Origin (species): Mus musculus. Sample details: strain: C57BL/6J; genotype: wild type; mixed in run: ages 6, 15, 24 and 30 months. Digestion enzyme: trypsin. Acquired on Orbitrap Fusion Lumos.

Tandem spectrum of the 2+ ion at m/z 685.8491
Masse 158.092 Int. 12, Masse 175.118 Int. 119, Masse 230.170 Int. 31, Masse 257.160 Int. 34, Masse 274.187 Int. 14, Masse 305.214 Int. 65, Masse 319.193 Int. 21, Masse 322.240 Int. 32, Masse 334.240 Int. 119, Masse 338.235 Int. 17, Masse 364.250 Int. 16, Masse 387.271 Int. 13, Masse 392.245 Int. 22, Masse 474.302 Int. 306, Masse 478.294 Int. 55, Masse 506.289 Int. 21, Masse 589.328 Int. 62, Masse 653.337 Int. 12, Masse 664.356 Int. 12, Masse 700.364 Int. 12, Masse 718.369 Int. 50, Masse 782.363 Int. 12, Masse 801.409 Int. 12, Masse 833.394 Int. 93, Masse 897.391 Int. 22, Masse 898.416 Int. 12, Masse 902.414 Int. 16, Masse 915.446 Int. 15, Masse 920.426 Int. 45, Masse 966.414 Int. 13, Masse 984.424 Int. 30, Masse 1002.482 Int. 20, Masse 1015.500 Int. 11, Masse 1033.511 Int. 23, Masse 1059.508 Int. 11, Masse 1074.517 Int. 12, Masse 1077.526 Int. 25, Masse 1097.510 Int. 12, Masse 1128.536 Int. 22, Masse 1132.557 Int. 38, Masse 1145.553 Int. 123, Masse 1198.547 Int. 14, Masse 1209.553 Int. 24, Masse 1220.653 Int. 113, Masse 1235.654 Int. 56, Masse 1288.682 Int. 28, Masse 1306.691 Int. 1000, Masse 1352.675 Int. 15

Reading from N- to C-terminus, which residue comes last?
That is arginine (R).

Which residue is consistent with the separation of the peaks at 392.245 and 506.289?
That is a gap of 114.044, so it matches asparagine (N) (residue mass 114.043).

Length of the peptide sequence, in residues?
It has 9 residues.

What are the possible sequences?
(tmtpro)-SNM(ox)EDSIVR (almost certain, 99%)

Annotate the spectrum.
- 158.09: y1-NH3
- 175.12: y1
- 257.16: y2-NH3
- 274.19: y2
- 305.21: whole tag
- 364.25: a1
- 387.27: y3
- 392.25: b1
- 474.30: y4
- 478.29: a2
- 506.29: b2
- 589.33: y5
- 700.36: y6-H2O
- 718.37: y6
- 782.36: b4
- 801.41: y7-CH4SO
- 833.39: b5-CH4SO
- 897.39: b5
- 915.45: y8-CH4SO
- 920.43: b6-CH4SO
- 966.41: b6-H2O
- 984.42: b6
- 1033.51: b7-CH4SO
- 1097.51: b7

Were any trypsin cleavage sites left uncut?
Missed sites: 0.

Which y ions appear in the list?
y1, y2, y3, y4, y5 and y6.

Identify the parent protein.
Cullin-5 (Cul5, Q9D5V5), residues 128 to 136.

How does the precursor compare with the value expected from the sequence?
The expected m/z is 685.8489, making the error +0.3 ppm.